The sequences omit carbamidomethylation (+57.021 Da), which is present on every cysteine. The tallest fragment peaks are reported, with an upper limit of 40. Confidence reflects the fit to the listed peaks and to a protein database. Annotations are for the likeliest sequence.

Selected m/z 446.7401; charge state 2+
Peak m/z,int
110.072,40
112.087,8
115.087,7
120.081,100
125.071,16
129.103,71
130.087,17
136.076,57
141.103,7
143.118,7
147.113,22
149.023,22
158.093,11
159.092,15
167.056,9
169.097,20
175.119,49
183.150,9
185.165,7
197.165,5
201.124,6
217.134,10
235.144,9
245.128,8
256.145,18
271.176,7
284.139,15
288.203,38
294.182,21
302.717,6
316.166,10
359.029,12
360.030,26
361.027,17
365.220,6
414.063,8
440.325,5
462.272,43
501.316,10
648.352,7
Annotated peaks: 147.113 = y1, 294.182 = y2, 365.220 = y3, 462.272 = y4, 648.352 = y5, 245.128 = b2, 129.103 = y1-H2O, 130.087 = y1-NH3, 316.166 = y5-NH3++, 217.134 = a2, 120.081 = imm F, 159.092 = imm W
Likeliest peptide: FPWPAFK
Estimated confidence: 0.99
Formula: C48H61N9O8
Precursor mass error: +1.5 ppm
Explained intensity: 42%
Cleavages seen: 5 of 6
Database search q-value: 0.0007
Organism: Neurospora crassa
Residues whose order the peaks leave open: F1-P2

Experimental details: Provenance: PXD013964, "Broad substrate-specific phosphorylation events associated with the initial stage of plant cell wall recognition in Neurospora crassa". The sample was taken from Neurospora crassa. The proteins had been digested by trypsin. Instrument: Q Exactive.